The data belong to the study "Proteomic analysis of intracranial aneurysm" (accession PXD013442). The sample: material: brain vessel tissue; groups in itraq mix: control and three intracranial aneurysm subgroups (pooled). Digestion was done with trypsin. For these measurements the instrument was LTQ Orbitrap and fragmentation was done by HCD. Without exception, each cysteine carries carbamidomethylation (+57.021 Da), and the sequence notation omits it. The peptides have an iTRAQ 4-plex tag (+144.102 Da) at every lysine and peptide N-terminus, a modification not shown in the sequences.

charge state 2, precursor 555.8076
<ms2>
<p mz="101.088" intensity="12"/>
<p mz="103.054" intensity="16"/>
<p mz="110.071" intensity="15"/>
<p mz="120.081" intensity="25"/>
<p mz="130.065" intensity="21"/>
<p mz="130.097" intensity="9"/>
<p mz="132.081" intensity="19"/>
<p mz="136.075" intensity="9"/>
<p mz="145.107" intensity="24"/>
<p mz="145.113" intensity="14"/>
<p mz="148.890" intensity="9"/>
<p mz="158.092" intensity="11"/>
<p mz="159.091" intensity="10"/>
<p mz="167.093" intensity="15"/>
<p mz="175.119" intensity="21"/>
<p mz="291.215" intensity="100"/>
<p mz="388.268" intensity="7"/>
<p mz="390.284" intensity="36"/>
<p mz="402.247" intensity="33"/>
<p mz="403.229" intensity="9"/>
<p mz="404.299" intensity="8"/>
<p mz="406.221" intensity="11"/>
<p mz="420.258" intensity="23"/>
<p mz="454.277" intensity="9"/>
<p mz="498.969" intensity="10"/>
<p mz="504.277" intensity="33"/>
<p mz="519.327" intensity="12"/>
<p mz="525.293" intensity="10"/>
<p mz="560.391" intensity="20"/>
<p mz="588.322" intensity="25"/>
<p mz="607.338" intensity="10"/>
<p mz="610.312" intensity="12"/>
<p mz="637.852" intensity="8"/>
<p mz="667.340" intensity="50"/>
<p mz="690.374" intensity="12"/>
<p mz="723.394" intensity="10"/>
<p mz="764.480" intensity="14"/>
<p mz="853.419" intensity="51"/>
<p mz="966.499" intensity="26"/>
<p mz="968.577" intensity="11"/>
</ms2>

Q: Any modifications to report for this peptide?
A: No, there is none to report.

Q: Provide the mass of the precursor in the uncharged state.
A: Result 1109.601 Da; calc: (m/z − 1.00728) × 2.

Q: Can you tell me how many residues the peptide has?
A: Length: 7 residues.

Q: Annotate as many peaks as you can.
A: 175.12 is y1 +R | 403.23 is y3 +LD | 504.28 is y4 +T | 667.34 is y5 +Y | 853.42 is y6 +W | 607.34 is b3 +LWY | 158.09 is y1-NH3 | 690.37 is b4-H2O | 136.08 is imm(Y) | 159.09 is imm(W) | 145.11 is cleaved tag

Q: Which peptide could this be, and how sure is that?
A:
* LWYTLDR: 99%

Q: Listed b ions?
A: b3.

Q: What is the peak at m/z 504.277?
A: m/z 504.277 is assigned as y4, that is, the last 4 residues (TLDR), charge 1+.

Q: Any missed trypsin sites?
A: None present.

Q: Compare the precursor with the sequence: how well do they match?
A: theoretical_mz=555.8068; error=+1.4 ppm.